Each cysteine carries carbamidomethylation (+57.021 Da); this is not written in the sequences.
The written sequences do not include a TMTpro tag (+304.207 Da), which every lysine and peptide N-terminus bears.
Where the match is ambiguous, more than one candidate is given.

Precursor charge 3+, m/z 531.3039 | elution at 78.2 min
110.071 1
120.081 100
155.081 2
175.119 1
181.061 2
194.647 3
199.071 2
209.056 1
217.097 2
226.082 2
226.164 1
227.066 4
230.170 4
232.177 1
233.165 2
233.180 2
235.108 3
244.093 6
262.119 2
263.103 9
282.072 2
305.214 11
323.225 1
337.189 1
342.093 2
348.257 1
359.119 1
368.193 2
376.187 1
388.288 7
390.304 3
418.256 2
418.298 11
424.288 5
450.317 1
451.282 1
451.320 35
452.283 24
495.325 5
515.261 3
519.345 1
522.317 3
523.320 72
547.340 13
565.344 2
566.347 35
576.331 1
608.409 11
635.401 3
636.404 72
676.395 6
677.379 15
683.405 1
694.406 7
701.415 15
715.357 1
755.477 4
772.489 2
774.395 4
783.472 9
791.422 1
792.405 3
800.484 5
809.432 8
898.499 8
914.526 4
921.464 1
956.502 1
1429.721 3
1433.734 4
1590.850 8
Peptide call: FALFDQDK - 99%
Mods: only the fixed ones
Elemental formula: C62[13C]14H116N12[15N]4O20
Calculated monoisotopic mass: 1590.8903 Da
Intensity explained: 76%
Cleavages seen: 7 of 7
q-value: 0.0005
Stretches of unproven order: none
Peak identities:
- immonium F, 120.08
- b2, 523.32
- b3, 636.40
- y2, 566.35
- y1, 451.32
- b1, 452.28
- y3-NH3, 677.38
- a3, 608.41
- whole tag, 305.21
- b4, 783.47
- int. FD, 263.10
- y4, 809.43
- b5, 898.50
- y3, 694.41
- y3-H2O, 676.40
- int. DQ, 244.09
- a2, 495.33
- a1, 424.29
- a4, 755.48
- y4-NH3, 792.41
- int. FD-CO, 235.11
- y1++, 226.16
- int. DQD, 359.12
- int. LFD, 376.19
- y5, 956.50
- y4-H2O, 791.42

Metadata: Source organism: Rattus norvegicus. Conditions of this sample: material: hippocampus; time: aged (70 weeks old at start); tmt mix: ethanol gavage and water gavage rats; fraction: 12. The protease here was trypsin. For these measurements the instrument was Q Exactive HF.